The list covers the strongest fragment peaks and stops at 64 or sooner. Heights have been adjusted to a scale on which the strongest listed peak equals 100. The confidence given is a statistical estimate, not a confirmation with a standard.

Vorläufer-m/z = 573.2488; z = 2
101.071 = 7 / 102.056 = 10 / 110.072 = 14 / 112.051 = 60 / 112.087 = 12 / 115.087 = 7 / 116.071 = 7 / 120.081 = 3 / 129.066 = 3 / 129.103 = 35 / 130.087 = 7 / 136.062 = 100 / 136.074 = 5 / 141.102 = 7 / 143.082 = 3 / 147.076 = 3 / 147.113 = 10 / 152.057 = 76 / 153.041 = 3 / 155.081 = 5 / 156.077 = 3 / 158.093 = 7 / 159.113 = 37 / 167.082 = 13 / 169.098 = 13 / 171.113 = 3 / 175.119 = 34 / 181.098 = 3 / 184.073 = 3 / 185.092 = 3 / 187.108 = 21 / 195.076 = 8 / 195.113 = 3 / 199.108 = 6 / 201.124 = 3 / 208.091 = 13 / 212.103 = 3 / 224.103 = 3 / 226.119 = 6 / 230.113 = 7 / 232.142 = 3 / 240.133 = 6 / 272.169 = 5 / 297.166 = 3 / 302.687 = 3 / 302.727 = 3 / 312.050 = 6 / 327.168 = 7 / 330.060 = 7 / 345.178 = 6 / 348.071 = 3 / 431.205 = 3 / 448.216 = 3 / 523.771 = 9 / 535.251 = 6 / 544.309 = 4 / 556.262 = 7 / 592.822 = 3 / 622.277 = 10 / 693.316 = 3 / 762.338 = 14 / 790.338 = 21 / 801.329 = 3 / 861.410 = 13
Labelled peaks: 175.119 is y1+ +R, 448.216 is y4+ +ASD, 535.251 is y5+ +S, 622.277 is y6+ +S, 693.316 is y7+ +A, 187.108 is b2+ +SV, 158.093 is y1-NH3+, 762.338 is y8-H3PO4+, 861.410 is y9-H3PO4+, 431.205 is y9-H3PO4++, 169.098 is b2-H2O+, 159.113 is a2+, 112.087 is imm(R-NH3)
Ranking:
1) SVVS(ph)ASSASDR (prob. 0.90)
Mods: phosphorylation on S4; Chemical formula: C41H73N14O22P; Calculated mass: 1144.4761 Da; Precursor error: +6.0 ppm; Matched intensity: 24%; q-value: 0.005; Protein match: DUF8035 domain-containing protein (NCU00627, Q7SI25); Protein positions: 394-404; Taxon: Neurospora crassa; Precursor neutral mass: 1144.483 Da; Residues the ladder does not order: S1-V2, V3-S4, A8-D10

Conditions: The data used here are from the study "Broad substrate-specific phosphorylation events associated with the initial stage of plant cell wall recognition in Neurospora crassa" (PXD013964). Origin (species): Neurospora crassa. Conditions of this sample: strain: FGSC 2489; genotype: wild type; medium: Vogel's salts, pre-grown on 2% sucrose; treatment: cellobiose; dose: 0.5%; time: 2 minute; extract: IMAC phosphopeptide enrichment. Proteolysis was carried out with trypsin. Data were collected on Q Exactive.